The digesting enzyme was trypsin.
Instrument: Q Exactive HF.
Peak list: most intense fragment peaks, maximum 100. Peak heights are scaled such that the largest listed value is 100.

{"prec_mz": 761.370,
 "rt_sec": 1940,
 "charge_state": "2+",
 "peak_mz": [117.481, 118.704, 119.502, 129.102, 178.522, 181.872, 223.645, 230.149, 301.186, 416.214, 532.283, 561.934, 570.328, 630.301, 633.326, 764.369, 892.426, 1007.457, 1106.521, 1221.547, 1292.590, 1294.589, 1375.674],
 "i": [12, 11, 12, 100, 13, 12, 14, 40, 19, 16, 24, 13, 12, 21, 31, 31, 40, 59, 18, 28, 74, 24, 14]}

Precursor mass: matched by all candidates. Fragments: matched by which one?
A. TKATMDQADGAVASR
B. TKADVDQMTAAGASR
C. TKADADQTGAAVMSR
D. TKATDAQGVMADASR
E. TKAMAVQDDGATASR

Best fit: B

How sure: firm, 99%
Ions assigned: 1292.590 = y13, 1007.457 = y10, 892.426 = y9, 230.149 = b2, 764.369 = y8, 633.326 = y7, 1221.547 = y12, 532.283 = y6, 630.301 = b6, 301.186 = b3, 1106.521 = y11, 416.214 = b4